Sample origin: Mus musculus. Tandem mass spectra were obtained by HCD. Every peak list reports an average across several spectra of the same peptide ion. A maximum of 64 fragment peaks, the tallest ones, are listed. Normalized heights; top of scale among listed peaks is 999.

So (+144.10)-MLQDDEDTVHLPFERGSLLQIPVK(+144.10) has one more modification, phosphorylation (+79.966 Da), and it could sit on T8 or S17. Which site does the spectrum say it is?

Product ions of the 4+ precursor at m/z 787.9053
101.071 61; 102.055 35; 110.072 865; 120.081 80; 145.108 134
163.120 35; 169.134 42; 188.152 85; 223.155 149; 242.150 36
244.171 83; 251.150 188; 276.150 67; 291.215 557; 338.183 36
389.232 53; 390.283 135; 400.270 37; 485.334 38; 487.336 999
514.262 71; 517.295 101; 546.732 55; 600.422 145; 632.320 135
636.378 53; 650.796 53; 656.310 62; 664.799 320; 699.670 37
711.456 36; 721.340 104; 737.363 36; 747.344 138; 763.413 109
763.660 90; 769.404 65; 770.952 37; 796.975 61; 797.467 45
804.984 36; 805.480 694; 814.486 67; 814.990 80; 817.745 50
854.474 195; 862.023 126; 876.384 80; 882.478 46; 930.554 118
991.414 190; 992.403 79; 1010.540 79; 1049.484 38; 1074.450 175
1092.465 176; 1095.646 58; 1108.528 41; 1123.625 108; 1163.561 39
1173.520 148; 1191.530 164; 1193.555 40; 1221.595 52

The residue carrying it is S17: (+144.10)-MLQDDEDTVHLPFERGS(+79.97)LLQIPVK(+144.10). The signal assigned to b10^2 at 664.799, y13^2 at 854.474 and b8 at 1092.465 is compatible with S17 and not with T8.

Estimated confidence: 99%
Peak identities: immonium Q (101.071) | immonium E (102.055) | immonium H (110.072) | immonium F (120.081) | intact tag (145.108) | internal HL-28 (223.155) | internal LQ (242.150) | y3^2 (244.171) | internal HL (251.150) | b1 (276.150) | y1 (291.215) | internal TVH (338.183) | b2 (389.232) | y2 (390.283) | y3 (487.336) | b3 (517.295) | y4 (600.422) | b4 (632.320) | b10^2 (664.799) | y5-17 (711.456) | b11^2 (721.340) | b5 (747.344) | prec-98^4 (763.413) | prec-98^4 iso1 (763.660) | y13-98^2 (805.480) | y13^2 (854.474) | y14-98^2 (862.023) | b6 (876.384) | y15-98^2 (930.554) | b7 (991.414) | b7 iso1 (992.403) | b8-18 (1074.450) | b8 (1092.465) | b9-18 (1173.520) | b9 (1191.530)